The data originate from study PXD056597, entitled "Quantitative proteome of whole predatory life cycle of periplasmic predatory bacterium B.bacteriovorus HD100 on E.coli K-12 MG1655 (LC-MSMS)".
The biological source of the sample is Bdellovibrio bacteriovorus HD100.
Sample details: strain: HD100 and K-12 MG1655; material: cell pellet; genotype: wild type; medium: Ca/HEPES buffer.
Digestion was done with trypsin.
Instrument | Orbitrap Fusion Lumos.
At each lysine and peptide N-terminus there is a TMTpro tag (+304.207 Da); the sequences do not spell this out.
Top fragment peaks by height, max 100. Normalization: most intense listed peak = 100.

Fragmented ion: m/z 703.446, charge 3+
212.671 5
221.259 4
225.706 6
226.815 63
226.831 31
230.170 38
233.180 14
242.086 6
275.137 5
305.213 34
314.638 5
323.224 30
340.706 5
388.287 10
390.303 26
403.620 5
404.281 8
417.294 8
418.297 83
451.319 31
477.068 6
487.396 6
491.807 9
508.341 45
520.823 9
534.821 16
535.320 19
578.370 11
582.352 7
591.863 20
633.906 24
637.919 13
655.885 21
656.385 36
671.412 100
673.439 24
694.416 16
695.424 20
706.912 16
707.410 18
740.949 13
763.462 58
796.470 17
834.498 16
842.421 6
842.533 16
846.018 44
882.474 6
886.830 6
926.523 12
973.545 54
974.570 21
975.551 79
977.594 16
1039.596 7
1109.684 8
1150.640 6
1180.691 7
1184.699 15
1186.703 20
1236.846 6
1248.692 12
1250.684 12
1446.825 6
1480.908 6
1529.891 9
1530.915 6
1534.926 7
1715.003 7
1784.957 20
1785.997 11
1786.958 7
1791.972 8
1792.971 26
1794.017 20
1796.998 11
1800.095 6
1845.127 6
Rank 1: LPIVDKAPSQK
Conf.: secure, 99%
Mods: only the fixed ones
Elemental formula: C78[13C]21H169N17[15N]6O25
Calculated mass: 2107.3187 Da
Cleavages seen: 6 of 10
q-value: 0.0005
Protein: Putative arsenate reductase (Bd0355, Q6MQV1)
Protein positions: 30-40
Taxon: Bdellovibrio bacteriovorus
Labelled peaks:
mz,ion
451.319,y1 +K
763.462,y4 +PSQ
834.498,y5 +A
633.906,y6 2+ +K
1480.908,y8 +VD
740.949,y8 2+
846.018,y10 2+ +PI
418.297,b1 +L
842.533,b5
637.919,b6 2+ +K
673.439,b7 2+ +A
390.303,a1
305.213,whole tag